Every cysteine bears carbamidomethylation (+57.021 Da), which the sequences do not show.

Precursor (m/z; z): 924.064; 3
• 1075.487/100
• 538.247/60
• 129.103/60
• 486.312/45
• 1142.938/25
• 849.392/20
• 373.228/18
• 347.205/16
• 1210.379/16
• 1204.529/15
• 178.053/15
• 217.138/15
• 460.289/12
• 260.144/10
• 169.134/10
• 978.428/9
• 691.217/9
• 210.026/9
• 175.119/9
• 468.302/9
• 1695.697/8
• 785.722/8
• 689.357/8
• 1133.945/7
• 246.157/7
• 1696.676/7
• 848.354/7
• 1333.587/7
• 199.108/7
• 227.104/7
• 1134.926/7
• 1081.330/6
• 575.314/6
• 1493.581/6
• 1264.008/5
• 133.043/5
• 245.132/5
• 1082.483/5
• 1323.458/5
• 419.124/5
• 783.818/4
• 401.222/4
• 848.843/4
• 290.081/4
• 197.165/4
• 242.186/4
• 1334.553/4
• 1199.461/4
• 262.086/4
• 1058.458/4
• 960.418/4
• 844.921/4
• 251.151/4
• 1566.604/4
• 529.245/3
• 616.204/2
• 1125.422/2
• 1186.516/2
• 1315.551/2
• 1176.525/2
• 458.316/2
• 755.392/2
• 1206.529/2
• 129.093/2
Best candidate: IMKIPGTCCDTCEEPECNDITAR, 99%
PTMs: only the fixed ones; Chemical formula: C109H180N32O42S5; Observed mass: 2769.170 Da; Order not shown by the fragments: I1-M2, P5-D10, T11-E13
Explained peaks:
mz,ion
175.12,y1
246.16,y2
347.21,y3
460.29,y4
575.31,y5
689.36,y6
849.39,y7
978.43,y8
1075.49,y9
538.25,y9++
1204.53,y10
1142.94,y19++
245.13,b2
373.23,b3
486.31,b4
1176.53,b10
1695.70,b14
848.35,b14++
960.42,y8-H2O
1058.46,y9-NH3
529.25,y9-H2O++
1186.52,y10-H2O
1315.55,y11-H2O
468.30,b4-H2O
217.14,a2
458.32,a4
199.11,int. EP-CO
227.10,int. EP
242.19,int. KI
260.14,int. MK
262.09,int. TC
290.08,int. CE
419.12,int. CEE
616.20,int. PECND
691.22,int. PGTCCD
133.04,C(cam) immonium

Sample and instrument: The sample was sourced from Homo sapiens. Sample conditions: strain: HUVEC; material: endothelial cell lysate immunoprecipitate; treatment: untreated; time: 0 min; extract: control IP (mouse IgG); method: nanoLC-MS/MS Q Exactive, label-free DDA. Proteins were cut into peptides with trypsin. Fragmented using HCD.